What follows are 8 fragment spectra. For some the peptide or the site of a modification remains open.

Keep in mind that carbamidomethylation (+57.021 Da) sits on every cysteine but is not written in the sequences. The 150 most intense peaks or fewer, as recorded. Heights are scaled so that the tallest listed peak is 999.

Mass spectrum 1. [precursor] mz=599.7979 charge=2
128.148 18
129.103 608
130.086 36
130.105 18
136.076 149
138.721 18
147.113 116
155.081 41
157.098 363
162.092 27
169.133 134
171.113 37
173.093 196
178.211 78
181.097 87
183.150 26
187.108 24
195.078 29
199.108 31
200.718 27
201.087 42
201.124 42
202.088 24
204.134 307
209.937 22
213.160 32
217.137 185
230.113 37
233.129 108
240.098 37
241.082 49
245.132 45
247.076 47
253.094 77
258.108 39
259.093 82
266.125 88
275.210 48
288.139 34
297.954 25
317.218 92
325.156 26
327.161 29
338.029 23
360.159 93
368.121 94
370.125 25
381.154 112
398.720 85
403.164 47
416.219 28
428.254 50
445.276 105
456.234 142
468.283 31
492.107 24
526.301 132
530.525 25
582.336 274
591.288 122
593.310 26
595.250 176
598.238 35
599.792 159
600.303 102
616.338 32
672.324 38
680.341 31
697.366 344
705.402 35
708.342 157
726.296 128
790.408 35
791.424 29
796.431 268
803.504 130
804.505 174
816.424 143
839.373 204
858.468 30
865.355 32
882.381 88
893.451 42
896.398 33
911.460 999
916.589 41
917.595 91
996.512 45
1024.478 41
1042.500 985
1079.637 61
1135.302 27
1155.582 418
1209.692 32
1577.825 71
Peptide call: none found

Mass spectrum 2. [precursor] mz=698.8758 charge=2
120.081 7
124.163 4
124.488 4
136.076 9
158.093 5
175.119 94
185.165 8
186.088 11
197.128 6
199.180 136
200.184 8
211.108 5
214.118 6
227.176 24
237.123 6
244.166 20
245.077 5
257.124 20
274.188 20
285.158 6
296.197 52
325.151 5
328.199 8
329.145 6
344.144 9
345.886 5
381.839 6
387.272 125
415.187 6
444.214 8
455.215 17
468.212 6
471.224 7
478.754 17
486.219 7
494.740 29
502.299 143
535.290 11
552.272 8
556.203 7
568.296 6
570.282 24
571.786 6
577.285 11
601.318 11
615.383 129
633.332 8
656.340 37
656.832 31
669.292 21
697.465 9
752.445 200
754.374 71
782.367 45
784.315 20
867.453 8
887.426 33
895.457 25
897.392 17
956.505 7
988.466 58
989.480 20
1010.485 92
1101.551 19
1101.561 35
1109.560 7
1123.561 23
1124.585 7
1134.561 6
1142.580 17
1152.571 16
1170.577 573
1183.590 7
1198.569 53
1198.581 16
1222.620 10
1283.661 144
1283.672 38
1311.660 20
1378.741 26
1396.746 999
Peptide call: no reliable match

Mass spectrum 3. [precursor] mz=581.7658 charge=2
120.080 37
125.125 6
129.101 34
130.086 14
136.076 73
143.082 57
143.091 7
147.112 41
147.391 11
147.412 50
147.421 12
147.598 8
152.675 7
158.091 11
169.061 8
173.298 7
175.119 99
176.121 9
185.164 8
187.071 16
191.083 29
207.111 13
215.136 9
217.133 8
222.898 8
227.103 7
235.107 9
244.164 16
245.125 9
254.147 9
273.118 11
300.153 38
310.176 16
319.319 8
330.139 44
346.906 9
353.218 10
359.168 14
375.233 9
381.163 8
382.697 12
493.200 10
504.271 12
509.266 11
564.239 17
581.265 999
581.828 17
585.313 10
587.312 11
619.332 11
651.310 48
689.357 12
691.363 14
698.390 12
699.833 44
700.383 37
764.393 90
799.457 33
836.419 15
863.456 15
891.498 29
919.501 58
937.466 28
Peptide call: no confident match

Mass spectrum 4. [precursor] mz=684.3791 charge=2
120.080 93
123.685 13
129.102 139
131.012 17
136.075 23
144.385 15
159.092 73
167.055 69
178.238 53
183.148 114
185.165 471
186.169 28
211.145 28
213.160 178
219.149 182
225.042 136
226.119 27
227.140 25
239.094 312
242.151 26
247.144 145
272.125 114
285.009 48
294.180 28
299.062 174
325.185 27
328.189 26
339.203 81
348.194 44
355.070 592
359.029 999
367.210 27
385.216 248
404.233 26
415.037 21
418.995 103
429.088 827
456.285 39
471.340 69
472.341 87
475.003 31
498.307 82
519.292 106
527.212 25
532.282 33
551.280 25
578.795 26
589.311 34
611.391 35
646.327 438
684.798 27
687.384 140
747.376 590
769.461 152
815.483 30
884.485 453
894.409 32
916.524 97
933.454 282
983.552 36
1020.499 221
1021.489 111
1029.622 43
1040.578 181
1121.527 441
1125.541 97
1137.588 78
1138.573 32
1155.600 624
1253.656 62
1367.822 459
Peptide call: unidentified

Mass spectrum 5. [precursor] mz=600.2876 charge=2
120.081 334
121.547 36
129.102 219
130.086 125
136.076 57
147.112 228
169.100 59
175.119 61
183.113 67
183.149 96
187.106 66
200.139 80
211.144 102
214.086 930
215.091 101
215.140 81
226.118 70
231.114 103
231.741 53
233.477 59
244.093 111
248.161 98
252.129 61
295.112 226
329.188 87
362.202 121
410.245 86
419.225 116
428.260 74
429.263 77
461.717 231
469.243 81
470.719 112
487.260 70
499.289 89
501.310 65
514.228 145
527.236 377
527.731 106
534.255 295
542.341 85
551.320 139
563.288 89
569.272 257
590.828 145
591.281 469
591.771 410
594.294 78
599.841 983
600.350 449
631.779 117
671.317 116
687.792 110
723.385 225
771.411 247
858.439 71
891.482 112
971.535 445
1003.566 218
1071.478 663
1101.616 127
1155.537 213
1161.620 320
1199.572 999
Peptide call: unknown

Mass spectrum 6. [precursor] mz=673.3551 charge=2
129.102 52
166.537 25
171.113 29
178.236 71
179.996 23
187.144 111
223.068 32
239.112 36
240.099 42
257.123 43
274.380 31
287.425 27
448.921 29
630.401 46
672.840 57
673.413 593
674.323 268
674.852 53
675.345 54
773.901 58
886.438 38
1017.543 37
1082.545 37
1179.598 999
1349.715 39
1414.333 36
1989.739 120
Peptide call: no peptide assigned

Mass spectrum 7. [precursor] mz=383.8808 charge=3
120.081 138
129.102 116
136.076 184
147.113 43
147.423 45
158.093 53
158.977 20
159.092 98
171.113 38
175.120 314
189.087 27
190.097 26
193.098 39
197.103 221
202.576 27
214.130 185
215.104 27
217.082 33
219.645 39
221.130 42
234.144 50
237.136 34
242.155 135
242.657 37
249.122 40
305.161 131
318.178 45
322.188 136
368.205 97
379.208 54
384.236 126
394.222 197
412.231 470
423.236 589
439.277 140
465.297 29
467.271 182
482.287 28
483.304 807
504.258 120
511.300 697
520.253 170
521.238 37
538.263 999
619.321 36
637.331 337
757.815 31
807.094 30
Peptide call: unassigned

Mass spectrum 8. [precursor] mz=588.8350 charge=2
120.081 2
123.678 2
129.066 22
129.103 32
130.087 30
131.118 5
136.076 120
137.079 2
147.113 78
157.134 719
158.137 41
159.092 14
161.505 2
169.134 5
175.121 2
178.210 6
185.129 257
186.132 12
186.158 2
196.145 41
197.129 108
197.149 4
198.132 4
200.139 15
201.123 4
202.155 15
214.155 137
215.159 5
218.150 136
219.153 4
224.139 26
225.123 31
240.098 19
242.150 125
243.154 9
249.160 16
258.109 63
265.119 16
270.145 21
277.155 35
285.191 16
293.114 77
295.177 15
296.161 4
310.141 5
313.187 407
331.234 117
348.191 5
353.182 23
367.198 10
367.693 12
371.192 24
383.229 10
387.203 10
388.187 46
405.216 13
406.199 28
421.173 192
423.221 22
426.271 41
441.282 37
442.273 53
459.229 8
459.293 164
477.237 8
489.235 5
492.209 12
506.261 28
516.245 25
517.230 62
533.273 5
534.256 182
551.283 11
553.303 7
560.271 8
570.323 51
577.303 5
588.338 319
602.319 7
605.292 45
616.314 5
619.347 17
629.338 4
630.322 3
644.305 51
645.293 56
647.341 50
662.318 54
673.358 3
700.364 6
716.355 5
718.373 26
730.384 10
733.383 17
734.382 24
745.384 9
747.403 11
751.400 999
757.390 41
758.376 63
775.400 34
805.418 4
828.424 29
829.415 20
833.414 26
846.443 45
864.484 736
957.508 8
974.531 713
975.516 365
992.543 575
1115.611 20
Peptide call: AIQIYEQIAK (confidence 95%)
Peak identities:
| m/z | ion |
|---|---|
| 147.11 | y1 |
| 218.15 | y2 |
| 331.23 | y3 |
| 459.29 | y4 |
| 751.40 | y6 |
| 864.48 | y7 |
| 992.54 | y8 |
| 185.13 | b2 |
| 313.19 | b3 |
| 426.27 | b4 |
| 718.37 | b6 |
| 846.44 | b7 |
| 129.10 | y1-H2O |
| 130.09 | y1-NH3 |
| 200.14 | y2-H2O |
| 201.12 | y2-NH3 |
| 441.28 | y4-H2O |
| 570.32 | y5-H2O |
| 733.38 | y6-H2O |
| 367.20 | y6-H2O++ |
| 367.69 | y6-NH3++ |
| 974.53 | y8-H2O |
| 975.52 | y8-NH3 |
| 295.18 | b3-H2O |
| 296.16 | b3-NH3 |
| 700.36 | b6-H2O |
| 828.42 | b7-H2O |
| 829.42 | b7-NH3 |
| 157.13 | a2 |
| 285.19 | a3 |
| 214.16 | internal IQ-CO |
| 240.10 | internal EQ-H2O |
| 242.15 | internal IQ |
| 249.16 | internal IY-CO |
| 258.11 | internal EQ |
| 265.12 | internal YE-CO |
| 277.16 | internal IY |
| 293.11 | internal YE |
| 353.18 | internal EQI-H2O |
| 371.19 | internal EQI |
| 388.19 | internal IYE-H2O |
| 405.22 | internal QIY |
| 406.20 | internal IYE |
| 421.17 | internal YEQ |
| 534.26 | internal QIYE |
| 136.08 | imm Y |
| 137.08 | imm Y isotope |
| 158.14 | a2 isotope |
| 186.13 | b2 isotope |
| 215.16 | internal IQ-CO isotope |
| 219.15 | y2 isotope |
| 243.15 | internal IQ isotope |

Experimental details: The study's record names Spodoptera frugiperda and Trichoplusia ni. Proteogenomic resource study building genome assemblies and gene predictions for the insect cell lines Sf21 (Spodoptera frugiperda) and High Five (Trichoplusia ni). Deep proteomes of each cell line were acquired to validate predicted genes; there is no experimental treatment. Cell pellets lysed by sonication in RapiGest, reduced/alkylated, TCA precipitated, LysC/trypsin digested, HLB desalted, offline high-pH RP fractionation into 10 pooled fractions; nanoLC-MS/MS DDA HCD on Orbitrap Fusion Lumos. The digestion used trypsin. Fragments with a clear isotope pattern were recalculated as singly charged ions.